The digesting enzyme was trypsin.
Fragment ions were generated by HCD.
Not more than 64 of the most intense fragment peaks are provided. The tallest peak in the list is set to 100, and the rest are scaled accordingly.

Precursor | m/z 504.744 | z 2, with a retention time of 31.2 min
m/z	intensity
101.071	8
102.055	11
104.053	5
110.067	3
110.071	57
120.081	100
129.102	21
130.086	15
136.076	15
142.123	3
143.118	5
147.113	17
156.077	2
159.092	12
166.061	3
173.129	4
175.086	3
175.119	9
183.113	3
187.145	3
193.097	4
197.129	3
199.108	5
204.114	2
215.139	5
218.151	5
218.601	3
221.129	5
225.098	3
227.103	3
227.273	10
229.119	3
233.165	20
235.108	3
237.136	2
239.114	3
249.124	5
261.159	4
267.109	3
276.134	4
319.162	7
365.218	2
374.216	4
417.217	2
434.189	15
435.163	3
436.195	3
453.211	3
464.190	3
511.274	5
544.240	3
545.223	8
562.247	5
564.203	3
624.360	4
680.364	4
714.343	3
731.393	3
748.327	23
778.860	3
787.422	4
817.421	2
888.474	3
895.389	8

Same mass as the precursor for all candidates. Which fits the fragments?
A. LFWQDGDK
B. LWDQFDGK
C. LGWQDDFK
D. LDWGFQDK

Option A. Count the b and y ions that match: 7 for A, 3 for B, 2 for C and 3 for D.

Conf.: high
Fragment annotation: 101.07 imm. Q; 120.08 imm. F; 129.10 y1-H2O; 130.09 y1-NH3; 147.11 y1; 159.09 imm. W; 233.17 a2; 261.16 b2; 319.16 y3; 434.19 y4; 544.24 y5-H2O; 545.22 y5-NH3; 562.25 y5; 748.33 y6; 895.39 y7